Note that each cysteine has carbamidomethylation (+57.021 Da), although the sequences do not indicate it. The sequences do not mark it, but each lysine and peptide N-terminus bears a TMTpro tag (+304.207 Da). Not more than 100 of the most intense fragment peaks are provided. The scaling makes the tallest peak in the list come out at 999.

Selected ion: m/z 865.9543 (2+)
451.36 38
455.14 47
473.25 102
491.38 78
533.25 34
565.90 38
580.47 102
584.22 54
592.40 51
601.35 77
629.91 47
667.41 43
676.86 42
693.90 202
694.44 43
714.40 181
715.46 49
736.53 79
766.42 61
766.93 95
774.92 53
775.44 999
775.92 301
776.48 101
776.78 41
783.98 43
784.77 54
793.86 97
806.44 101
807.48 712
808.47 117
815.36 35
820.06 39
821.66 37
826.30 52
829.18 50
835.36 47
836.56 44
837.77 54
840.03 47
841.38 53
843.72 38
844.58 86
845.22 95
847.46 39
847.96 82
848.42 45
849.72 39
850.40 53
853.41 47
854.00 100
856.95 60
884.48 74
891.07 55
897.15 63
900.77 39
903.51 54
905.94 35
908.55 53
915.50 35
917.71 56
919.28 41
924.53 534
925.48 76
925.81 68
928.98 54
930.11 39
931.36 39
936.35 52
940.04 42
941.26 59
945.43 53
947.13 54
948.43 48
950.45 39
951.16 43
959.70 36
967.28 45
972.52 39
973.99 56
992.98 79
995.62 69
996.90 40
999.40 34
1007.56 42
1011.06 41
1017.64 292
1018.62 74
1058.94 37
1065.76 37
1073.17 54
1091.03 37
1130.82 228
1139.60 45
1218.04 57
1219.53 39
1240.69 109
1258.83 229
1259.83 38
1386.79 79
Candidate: WTGSAPILQQYY (very high, 99%)
Chemical formula: C76[13C]7H120N16[15N]2O22
Theoretical neutral mass: 1729.9000 Da
Mass error: -3.4 ppm
Backbone bonds with an ion: 8 of 11
Measured neutral mass: 1729.894 Da
Peptide ends: one end was not made by the enzyme
Labelled peaks: 473.25: y3 +QYY, 601.35: y4 +Q, 714.40: y5 +L, 924.53: y7 +PI, 995.62: y8 +A, 1139.60: y10 +GS, 1240.69: y11 +T, 491.38: b1 +W, 592.40: b2 +T, 736.53: b4 +GS, 807.48: b5 +A, 1017.64: b7 +PI, 1130.82: b8 +L, 1258.83: b9 +Q, 1386.79: b10 +Q, 715.46: y5 iso1, 808.47: b5 iso1, 925.48: y7 iso1, 1018.62: b7 iso1, 1259.83: b9 iso1

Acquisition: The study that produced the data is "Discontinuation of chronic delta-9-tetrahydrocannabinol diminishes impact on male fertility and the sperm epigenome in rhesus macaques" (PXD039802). Taxon: Macaca mulatta. Experimental condition: run type: fraction series; material: seminal fluid; mixed conditions: pre-THC, moderate THC, heavy THC and post-discontinuation samples plus pooled reference. Digest: trypsin. Measured on Orbitrap Fusion. Fragment tolerance: 0.5 m/z.